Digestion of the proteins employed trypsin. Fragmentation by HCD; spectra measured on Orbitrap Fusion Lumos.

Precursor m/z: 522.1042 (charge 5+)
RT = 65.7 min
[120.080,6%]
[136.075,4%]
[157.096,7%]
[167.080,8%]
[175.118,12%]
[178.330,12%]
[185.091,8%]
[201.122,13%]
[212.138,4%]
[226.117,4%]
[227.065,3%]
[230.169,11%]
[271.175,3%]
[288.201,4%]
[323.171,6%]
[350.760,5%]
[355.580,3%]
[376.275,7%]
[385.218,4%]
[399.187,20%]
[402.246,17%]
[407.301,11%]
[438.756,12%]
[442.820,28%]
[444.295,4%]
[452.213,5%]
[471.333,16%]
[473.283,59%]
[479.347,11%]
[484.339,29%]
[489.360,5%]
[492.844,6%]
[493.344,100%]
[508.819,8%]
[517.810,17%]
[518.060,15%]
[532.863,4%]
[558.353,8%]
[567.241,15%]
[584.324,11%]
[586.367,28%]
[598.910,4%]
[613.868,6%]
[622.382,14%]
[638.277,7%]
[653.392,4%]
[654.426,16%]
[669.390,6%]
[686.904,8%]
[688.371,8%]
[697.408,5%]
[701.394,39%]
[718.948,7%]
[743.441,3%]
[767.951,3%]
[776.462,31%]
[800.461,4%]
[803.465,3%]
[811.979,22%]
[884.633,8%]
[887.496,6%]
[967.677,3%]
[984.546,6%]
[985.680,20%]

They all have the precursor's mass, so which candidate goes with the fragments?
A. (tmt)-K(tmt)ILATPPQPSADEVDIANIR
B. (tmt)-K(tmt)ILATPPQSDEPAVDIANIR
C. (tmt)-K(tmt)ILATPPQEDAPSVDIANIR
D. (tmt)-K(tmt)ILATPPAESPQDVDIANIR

Selected: C, (tmt)-K(tmt)ILATPPQEDAPSVDIANIR.

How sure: 99%
Matched peaks: 175.118 = y1; 288.201 = y2; 402.246 = y3; 473.283 = y4; 586.367 = y5; 701.394 = y6; 800.461 = y7; 887.496 = y8; 984.546 = y9; 350.760 = b2²⁺; 407.301 = b3²⁺; 884.633 = b4; 442.820 = b4²⁺; 985.680 = b5; 493.344 = b5²⁺; 654.426 = b8²⁺; 718.948 = b9²⁺; 776.462 = b10²⁺; 811.979 = b11²⁺; 271.175 = y2-NH3; 385.218 = y3-NH3; 967.677 = b5-H2O; 484.339 = b5-H2O²⁺; 532.863 = b6-H2O²⁺; 767.951 = b10-NH3²⁺; 803.465 = b11-NH3²⁺; 157.096 = int PS-CO; 167.080 = int PS-H2O; 185.091 = int PS; 226.117 = int PQ; 323.171 = int PPQ; 399.187 = int PSVD; 452.213 = int PPQE; 567.241 = int PPQED; 638.277 = int PPQEDA; 230.169 = whole tag